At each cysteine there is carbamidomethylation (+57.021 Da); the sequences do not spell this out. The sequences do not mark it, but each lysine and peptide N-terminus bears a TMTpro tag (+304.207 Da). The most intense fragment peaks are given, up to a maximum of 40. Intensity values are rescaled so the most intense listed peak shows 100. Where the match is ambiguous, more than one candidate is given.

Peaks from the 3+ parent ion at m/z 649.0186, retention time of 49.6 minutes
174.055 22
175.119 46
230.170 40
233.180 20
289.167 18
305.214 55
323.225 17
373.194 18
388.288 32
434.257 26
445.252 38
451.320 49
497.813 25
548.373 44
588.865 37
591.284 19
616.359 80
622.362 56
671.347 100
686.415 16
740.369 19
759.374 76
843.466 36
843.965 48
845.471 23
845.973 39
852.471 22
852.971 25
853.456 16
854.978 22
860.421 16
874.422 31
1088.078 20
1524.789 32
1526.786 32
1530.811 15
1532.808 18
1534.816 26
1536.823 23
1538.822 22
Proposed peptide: EKQLS[Phospho]PEAQAR, 99%
PTMs: phosphorylation on S5
Formula: C68[13C]14H140N19[15N]4O28P
Calculated mass: 1944.0327 Da
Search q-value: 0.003
Protein match: PHD finger protein 14 (PHF14, O94880)
Residues: 526-536
Organism: Homo sapiens
Observed mass: 1944.034 Da
Assigned peaks: 175.12 -> y1; 445.25 -> y4; 671.35 -> y6; 434.26 -> b1; 497.81 -> b3++; 740.37 -> y7-H3PO4; 853.46 -> y8-H3PO4; 588.87 -> b5-H3PO4++; 616.36 -> p-H3PO4+++; 305.21 -> intact tag

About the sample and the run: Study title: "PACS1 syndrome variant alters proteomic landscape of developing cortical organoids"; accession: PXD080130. Biological source: Homo sapiens. Conditions of this sample: material: cortical organoids. The protease used was trypsin. Fragment spectra were generated by HCD and measured on Orbitrap Fusion Lumos.